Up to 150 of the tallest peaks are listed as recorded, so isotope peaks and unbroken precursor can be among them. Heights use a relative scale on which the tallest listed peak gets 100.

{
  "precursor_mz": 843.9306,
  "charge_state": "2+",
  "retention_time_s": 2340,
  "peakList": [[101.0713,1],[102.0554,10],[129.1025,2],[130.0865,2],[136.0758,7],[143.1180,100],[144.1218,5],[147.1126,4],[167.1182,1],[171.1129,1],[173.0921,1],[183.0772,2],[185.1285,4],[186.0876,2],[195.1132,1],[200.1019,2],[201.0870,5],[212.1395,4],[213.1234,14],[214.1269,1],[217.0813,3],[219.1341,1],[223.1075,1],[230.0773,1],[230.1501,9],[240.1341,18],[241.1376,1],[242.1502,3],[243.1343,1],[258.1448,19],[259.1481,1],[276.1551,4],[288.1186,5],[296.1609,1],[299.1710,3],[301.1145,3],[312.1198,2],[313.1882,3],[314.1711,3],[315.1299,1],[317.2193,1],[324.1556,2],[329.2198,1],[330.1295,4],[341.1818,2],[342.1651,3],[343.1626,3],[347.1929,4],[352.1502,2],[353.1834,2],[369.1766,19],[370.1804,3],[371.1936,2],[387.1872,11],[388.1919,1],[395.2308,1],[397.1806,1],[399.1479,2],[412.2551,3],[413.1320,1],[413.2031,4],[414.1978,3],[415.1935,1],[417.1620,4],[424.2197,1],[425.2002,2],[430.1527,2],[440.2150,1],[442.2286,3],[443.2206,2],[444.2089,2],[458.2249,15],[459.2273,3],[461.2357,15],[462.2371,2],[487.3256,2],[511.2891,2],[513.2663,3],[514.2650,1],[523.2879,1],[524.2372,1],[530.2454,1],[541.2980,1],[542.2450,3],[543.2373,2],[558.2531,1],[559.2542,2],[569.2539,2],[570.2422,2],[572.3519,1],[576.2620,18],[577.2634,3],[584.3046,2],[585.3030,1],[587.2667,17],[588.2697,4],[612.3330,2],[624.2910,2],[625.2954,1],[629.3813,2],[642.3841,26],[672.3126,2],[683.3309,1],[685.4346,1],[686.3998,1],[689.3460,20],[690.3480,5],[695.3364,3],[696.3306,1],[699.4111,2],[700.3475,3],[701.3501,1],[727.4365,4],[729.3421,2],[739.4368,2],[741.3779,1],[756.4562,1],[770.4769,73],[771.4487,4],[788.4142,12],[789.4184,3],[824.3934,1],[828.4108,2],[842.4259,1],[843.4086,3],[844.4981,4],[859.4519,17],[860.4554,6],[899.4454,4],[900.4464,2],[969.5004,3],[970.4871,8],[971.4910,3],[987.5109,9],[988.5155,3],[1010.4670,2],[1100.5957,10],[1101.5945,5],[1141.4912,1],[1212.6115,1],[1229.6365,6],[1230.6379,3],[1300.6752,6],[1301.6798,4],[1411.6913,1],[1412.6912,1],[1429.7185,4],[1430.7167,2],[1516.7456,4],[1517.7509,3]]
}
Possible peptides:
1. [+57.0215]-LSEAELQAVIDNAEK (fair, 80%)
2. another sequence or form (speculative, 20%)
Observed mass: 1685.847 Da
Assigned peaks: 101.0713 Q immonium; 102.0554 E immonium; 129.1025 y1-H2O; 130.0865 y1-NH3; 143.1180 a1; 144.1218 a1 isotope; 147.1126 y1; 171.1129 b1; 173.0921 int EA-CO; 183.0772 int EA-H2O; 186.0876 int NA; 200.1019 int QA; 201.0870 int EA; 217.0813 int SE; 230.0773 int DN; 230.1501 a2; 240.1341 b2-H2O; 241.1376 b2-H2O isotope; 242.1502 int LQ; 243.1343 int EL; 258.1448 b2; 259.1481 b2 isotope; 276.1551 y2; 288.1186 int SEA; 296.1609 int AEL-H2O; 299.1710 int QAV; 301.1145 int DNA; 312.1198 int EAE-H2O; 313.1882 int LQA; 314.1711 int AEL; 315.1299 int NAE; 330.1295 int EAE; 343.1626 int IDN; 347.1929 y3; 353.1834 int ELQ-H2O; 369.1766 b3-H2O; 370.1804 b3-H2O isotope; 371.1936 int ELQ; 387.1872 b3; 388.1919 b3 isotope; 412.2551 int LQAV; 414.1978 int IDNA; 417.1620 int SEAE; 440.2150 b4-H2O; 442.2286 int AELQ; 443.2206 y4-H2O; 444.2089 y4-NH3; 458.2249 b4; 459.2273 b4 isotope; 461.2357 y4; 462.2371 y4 isotope; 558.2531 y5-H2O; 569.2539 b5-H2O; 576.2620 y5; 577.2634 y5 isotope; 587.2667 b5; 588.2697 b5 isotope; 672.3126 y6-NH3; 689.3460 y6; 690.3480 y6 isotope; 700.3475 b6; 701.3501 b6 isotope; 788.4142 y7; 789.4184 y7 isotope; 828.4108 b7; 859.4519 y8; 860.4554 y8 isotope; 899.4454 b8; 900.4464 b8 isotope; 969.5004 y9-H2O; 970.4871 y9-NH3; 971.4910 y9-NH3 isotope; 987.5109 y9; 988.5155 y9 isotope; 1100.5957 y10; 1101.5945 y10 isotope; 1212.6115 y11-NH3; 1229.6365 y11; 1230.6379 y11 isotope; 1300.6752 y12; 1301.6798 y12 isotope; 1429.7185 y13; 1430.7167 y13 isotope; 1516.7456 y14; 1517.7509 y14 isotope

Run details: Taxon: Methylomonas sp. The sample: strain: DH-1; material: cells; medium: nitrate mineral salts medium with 20% methane. Proteins were digested with trypsin. Acquisition: HCD on Q Exactive Plus.